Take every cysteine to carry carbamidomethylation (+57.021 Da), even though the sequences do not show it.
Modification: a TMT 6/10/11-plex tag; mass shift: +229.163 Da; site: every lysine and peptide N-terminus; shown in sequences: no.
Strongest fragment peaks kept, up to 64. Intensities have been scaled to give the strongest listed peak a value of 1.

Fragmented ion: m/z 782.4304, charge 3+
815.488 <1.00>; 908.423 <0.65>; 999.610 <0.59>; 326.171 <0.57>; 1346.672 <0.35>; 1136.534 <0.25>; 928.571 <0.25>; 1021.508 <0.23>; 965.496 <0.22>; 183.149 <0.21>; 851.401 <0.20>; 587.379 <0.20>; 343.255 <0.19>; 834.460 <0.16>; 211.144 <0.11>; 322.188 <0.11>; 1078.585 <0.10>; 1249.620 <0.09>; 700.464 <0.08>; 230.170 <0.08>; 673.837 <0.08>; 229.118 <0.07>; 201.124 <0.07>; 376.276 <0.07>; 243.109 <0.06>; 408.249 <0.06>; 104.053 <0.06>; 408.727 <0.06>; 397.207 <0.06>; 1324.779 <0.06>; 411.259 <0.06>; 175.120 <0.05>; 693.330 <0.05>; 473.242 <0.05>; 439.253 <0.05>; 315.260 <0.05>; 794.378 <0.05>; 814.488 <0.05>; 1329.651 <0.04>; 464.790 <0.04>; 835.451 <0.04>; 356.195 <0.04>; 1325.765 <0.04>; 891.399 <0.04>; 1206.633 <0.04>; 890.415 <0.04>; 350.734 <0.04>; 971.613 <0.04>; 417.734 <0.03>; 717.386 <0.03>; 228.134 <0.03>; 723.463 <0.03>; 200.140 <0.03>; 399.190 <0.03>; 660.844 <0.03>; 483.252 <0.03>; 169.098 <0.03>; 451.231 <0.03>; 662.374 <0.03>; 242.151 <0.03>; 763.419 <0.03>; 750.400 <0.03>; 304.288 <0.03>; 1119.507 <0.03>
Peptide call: LPFLDIAPLDIGGTNQEFR
Confidence in the match: 99%
Elemental formula: C105[13C]4H170N25[15N]O31 | Monoisotopic mass: 2344.2630 Da | Precursor mass error: +2.7 ppm | Explained intensity: 81% | Bonds covered: 16 of 18 | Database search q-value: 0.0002 | Protein match: Collagen alpha-2(I) chain (Col1a2, P02466) | Location: 1345-1363 | Observed mass: 2344.269 Da | Residues the ladder does not order: P2-F3, N15-Q16
Ion assignments: 175.120 is y1 +R, 322.188 is y2 +F, 451.231 is y3 +E, 693.330 is y5 +NQ, 794.378 is y6 +T, 851.401 is y7 +G, 908.423 is y8 +G, 1021.508 is y9 +I, 1136.534 is y10 +D, 1249.620 is y11 +L, 1346.672 is y12 +P, 673.837 is y12++, 343.255 is b1 +L, 587.379 is b3 +PF, 700.464 is b4 +L, 815.488 is b5 +D, 928.571 is b6 +I, 999.610 is b7 +A, 1324.779 is b10 +PLD, 890.415 is y8-H2O, 891.399 is y8-NH3, 1119.507 is y10-NH3, 1329.651 is y12-NH3, 315.260 is a1, 971.613 is a7, 169.098 is int(AP), 183.149 is int(PL-CO), 201.124 is int(LD-CO), 211.144 is int(PL), 228.134 is int(IGG), 229.118 is int(LD), 243.109 is int(NQ), 326.171 is int(PLD), 397.207 is int(DIAP), 439.253 is int(PLDI), 473.242 is int(PFLD), 230.170 is tag ion

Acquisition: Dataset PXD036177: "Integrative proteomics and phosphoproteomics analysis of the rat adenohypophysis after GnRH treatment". Sample from Rattus norvegicus. The peptides come from proteins digested with trypsin. The measurements used Q Exactive HF as the mass spectrometer and HCD for fragmentation.